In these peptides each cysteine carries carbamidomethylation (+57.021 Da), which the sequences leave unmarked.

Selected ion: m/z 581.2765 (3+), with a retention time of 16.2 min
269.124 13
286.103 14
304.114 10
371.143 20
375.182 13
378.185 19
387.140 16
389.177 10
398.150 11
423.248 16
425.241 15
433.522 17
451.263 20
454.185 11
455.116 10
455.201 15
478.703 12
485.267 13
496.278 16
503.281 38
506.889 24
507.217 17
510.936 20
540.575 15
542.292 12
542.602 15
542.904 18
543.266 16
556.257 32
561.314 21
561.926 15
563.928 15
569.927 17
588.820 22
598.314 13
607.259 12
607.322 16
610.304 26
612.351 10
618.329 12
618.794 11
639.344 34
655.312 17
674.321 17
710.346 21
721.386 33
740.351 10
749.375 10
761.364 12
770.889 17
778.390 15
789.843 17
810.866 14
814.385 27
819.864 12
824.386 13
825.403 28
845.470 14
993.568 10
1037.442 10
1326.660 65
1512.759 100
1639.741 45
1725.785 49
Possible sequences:
  NDWNETHVKDPTTGK - 0.90
PTMs: none
Monoisotopic mass: 1740.8067 Da
Precursor error: +0.5 ppm
Backbone bonds with an ion: 5 of 14
From protein: TonB-dependent receptor protein (CCNA_00224, A0A0H3C698)
Species: Caulobacter vibrioides
Peak labels: {"398.150": "b3-H2O", "485.267": "y5-H2O", "503.281": "y5", "542.292": "y10(2+)", "789.843": "b14-NH3(2+)", "814.385": "y14(2+)", "845.470": "y8", "1326.660": "y12"}

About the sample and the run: Species: Caulobacter vibrioides NA1000. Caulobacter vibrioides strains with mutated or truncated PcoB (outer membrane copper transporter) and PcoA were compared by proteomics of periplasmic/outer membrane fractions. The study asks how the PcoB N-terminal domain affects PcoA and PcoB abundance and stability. Sample details: strain: NA1000; medium: PYE. Cleaved with trypsin. The instrument was timsTOF Pro.